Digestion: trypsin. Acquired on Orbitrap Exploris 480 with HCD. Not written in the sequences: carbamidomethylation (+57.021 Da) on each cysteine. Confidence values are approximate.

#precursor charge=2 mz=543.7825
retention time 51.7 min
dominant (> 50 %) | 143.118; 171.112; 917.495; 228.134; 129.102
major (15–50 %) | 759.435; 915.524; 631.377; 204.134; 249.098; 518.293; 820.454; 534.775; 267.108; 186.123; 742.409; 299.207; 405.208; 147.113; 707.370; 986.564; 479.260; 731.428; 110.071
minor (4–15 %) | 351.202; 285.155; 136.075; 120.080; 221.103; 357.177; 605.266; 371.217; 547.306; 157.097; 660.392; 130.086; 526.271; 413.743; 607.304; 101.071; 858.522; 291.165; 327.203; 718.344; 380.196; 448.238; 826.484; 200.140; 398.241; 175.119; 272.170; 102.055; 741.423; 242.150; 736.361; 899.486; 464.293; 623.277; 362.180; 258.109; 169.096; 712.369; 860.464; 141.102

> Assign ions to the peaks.
- a1, 102.055
- imm(H), 110.071
- imm(F), 120.080
- y1-18, 129.102
- y1-17, 130.086
- y1, 147.113
- y2-18, 186.123
- y2, 204.134
- b2-18, 249.098
- b2, 267.108
- y3, 351.202
- int LNE, 357.177
- b3-18, 362.180
- b3, 380.196
- y8^2+, 479.260
- prec-18^2+, 534.775
- b5-18, 605.266
- b5, 623.277
- y6, 707.370
- b6-18, 718.344
- b6, 736.361
- y7, 820.454

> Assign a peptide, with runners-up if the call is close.
EHLNELFGK, firm
Probably mixed in: VAGVQIINSGK, charge 2, m/z 543.32; its peaks: b2 171.112, b3 228.134, y3 291.165, b4 327.203, y4 405.208, y5 518.293, y6 631.377, y7 759.435, y9 915.524, y10 986.564